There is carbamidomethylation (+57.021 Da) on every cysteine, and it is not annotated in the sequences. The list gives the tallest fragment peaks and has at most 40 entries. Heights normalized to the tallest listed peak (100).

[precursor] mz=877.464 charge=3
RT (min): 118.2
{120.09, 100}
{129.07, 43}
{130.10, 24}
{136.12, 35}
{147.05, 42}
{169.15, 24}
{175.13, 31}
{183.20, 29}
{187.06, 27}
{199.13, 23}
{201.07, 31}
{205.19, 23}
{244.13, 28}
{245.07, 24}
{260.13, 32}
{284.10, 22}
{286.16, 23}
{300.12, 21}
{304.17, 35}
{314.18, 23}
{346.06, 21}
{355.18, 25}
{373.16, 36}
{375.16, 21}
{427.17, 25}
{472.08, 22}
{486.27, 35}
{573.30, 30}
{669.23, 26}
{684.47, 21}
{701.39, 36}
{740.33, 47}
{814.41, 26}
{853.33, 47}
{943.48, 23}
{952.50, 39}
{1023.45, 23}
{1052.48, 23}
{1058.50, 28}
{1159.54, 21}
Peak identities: y1 147.05, y2 260.13, y3 373.16, y3^2 187.06, y4 486.27, y4^2 244.13, y5 573.30, y6 701.39, y7 814.41, y8 943.48, y9 1058.50, y10 1159.54, b5 669.23, b6 740.33, b7 853.33, b7^2 427.17, b8 952.50, b9 1023.45, y1-H2O 129.07, y3-H2O 355.18, a10 1052.48, Imm-F 120.09, Imm-Y 136.12
Candidates:
  [+42.0106]-LYNVHAIVAGEDFTDEIQSLLIK (55%)
Measured neutral mass: 2629.370 Da

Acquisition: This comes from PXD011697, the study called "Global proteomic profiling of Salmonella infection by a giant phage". The sample is from Salmonella phage SPN3US. Sample conditions: material: cells; medium: M9CA medium with glucose. Proteolysis was carried out with trypsin. Spectrometer: Orbitrap Fusion Lumos. Fragment masses are of low resolution, good to about 0.5 m/z.